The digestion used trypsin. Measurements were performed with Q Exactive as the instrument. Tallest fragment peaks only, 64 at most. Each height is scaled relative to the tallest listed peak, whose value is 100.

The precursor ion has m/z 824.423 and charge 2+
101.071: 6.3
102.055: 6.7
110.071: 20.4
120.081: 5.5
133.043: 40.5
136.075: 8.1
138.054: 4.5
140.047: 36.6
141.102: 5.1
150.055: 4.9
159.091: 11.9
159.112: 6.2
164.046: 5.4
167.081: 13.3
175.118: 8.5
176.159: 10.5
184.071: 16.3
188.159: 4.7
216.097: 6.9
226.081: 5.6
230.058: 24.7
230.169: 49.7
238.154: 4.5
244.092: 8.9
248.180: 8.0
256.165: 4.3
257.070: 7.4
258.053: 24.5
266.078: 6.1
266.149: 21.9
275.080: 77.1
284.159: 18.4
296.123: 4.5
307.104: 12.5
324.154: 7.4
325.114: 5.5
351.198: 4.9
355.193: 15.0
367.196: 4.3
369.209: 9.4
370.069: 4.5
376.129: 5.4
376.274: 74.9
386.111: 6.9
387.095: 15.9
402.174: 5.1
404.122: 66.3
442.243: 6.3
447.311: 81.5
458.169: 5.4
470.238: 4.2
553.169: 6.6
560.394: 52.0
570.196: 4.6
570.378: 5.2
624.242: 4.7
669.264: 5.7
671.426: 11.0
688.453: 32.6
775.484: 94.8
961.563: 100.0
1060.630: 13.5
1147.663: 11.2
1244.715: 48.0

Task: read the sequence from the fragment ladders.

Precursor m/z = 824.423, charge = 2+, neutral mass = 1646.831 Da.

y series, C-terminal residue first, counted from water plus a proton (19.018):
y1 376.274: +357.256 = K(+229.16)
y2 447.311: +71.037 = A
y3 560.394: +113.083 = L/I
y4 688.453: +128.059 = Q
y5 775.484: +87.031 = S
y6 961.563: +186.079 = W
y7 1060.630: +99.067 = V
y8 1147.663: +87.033 = S
y9 1244.715: +97.052 = P
MH+ - last y ion: 403.12 = a gap of unknown composition

Here is the b series, read from the N-terminus and starting from a proton (1.007):
b2 275.080: +274.073 = a mass that would fit C(+57.02) + N
b3 404.122: +129.042 = E

Partial sequence: (274.073 Da)EPSVWSQLAK[+229.1629]. Leu and Ile weigh the same, so both are written L.

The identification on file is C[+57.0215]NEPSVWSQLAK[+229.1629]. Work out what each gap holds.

C[+57.0215]N weighs 274.074, for the gap of 274.073.
Calculated mass 1646.829 Da; observed 1646.831 Da.

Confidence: near certain
Peak labels: imm. Q = 101.07, imm. E = 102.06, a1 = 133.04, imm. W = 159.09, int SQ = 216.10, int NE-H2O = 226.08, tag ion = 230.17, int NE = 244.09, b2-H2O = 257.07, b2-NH3 = 258.05, int PSV-H2O = 266.15, b2 = 275.08, int PSV = 284.16, a3 = 376.13, y1 = 376.27, b3-H2O = 386.11, b3-NH3 = 387.10, int WSQ = 402.17, b3 = 404.12, y2 = 447.31, int PSVW = 470.24, y3 = 560.39, b5-H2O = 570.20, b6-H2O = 669.26, y4-NH3 = 671.43, y4 = 688.45, y5 = 775.48, y6 = 961.56, y7 = 1060.63, y8 = 1147.66, y9 = 1244.72